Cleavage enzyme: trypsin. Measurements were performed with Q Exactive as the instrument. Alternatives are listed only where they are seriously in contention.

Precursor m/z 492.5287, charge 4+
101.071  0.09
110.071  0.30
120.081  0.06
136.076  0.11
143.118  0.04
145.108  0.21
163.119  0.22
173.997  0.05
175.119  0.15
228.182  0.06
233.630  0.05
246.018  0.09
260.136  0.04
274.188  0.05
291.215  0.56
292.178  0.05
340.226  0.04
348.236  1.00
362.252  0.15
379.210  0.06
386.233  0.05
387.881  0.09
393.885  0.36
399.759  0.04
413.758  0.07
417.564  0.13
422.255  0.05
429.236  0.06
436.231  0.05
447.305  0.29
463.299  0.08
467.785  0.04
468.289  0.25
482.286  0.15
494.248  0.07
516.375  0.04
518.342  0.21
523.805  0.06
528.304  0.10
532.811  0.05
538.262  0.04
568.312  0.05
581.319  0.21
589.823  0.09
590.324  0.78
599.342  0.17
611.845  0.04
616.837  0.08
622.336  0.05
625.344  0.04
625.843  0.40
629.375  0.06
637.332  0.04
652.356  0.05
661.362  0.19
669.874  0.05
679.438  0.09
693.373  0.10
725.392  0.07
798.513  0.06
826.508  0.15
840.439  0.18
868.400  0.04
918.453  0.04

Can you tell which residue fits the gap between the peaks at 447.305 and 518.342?
Measured gap 71.037 versus residue mass 71.037: a match to alanine (A).

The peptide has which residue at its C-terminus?
Lysine (K).

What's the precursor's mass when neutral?
From (m/z − 1.00728) × 4 we get 1966.086 Da.

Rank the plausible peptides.
(itraq4)-K(itraq4)VYFHTDAAQAVGK(itraq4) (good)

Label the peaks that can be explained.
y1	291.215
y2	348.236
y3	447.305
y4	518.342
b2	516.375
b3	679.438
b3^2+	340.226
b4	826.508
b4^2+	413.758
b5^2+	482.286
b6^2+	532.811
b7^2+	590.324
b7^3+	393.885
b8^2+	625.843
b8^3+	417.564
b9^2+	661.362
b10^2+	725.392
y1-17	274.188
y5-17	629.375
b6-18^2+	523.805
b7-18^2+	581.319
b8-18^2+	616.837
b9-18^2+	652.356
a4	798.513
immonium Q	101.071
immonium H	110.071
immonium F	120.081
immonium Y	136.076
whole tag	145.108

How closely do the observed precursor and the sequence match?
-7.3 ppm, based on a calculated m/z of 492.5323.

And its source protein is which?
Cysteine desulfurase (Nfs1, Q9Z1J3), residues 228 to 241.

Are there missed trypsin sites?
Number missed: 1, directly after K1.

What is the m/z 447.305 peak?
m/z 447.305 is labelled y3, which refers to the last 3 residues (VGK), charge 1+.